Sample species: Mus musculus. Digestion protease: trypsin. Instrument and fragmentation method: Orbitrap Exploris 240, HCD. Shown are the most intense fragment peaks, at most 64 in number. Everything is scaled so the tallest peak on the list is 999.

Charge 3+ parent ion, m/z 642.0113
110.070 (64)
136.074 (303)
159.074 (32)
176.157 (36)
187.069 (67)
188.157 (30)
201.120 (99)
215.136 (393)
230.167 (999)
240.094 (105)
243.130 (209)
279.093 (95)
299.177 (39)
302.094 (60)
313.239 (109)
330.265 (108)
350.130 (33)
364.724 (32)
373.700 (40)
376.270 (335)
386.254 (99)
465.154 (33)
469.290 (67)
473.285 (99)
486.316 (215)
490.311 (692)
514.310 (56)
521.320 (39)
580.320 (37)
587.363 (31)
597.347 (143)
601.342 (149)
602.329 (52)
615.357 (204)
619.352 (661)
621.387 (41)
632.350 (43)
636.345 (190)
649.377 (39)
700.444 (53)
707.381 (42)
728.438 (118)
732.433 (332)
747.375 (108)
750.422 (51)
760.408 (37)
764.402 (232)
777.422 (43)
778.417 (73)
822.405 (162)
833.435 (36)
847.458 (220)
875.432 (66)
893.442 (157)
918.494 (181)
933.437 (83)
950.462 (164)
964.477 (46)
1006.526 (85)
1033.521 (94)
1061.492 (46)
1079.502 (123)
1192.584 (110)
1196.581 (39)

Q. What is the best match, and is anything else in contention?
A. IEQK[TMT6plex]YDADLENK[TMT6plex] [0.99]

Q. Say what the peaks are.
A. y1 376.270 | y2 490.311 | y3 619.352 | y4 732.433 | y5 847.458 | y6 918.494 | y7 1033.521 | y8 1196.581 | y9²⁺ 777.422 | b2 243.130 | b4 728.438 | b4²⁺ 364.724 | b6 1006.526 | b8 1192.584 | y2-NH3 473.285 | y3-H2O 601.342 | y3-NH3 602.329 | a2 215.136 | a4 700.444 | int. DA-CO 159.074 | int. DA 187.069 | int. YD 279.093 | int. DAD 302.094 | int. YDA 350.130 | int. YDAD 465.154 | int. QK[TMT6plex] 486.316 | int. K[TMT6plex]Y 521.320 | int. EQK[TMT6plex]-H2O 597.347 | int. EQK[TMT6plex] 615.357 | int. K[TMT6plex]YD 636.345 | int. QK[TMT6plex]Y 649.377 | int. K[TMT6plex]YDA 707.381 | int. QK[TMT6plex]YD 764.402 | int. EQK[TMT6plex]Y 778.417 | imm. Y 136.074 | tag ion 230.167

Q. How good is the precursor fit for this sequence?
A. Calculation gives m/z 642.0191, hence an error of -12.2 ppm.

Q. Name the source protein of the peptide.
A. Transgelin-3 (Tagln3, Q9R1Q8), residues 18 to 29 (other genes whose proteins hold it: 1).

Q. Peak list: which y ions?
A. y1, y2, y3, y4, y5, y6, y7, y8 and y9.

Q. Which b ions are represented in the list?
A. b2, b4, b6 and b8.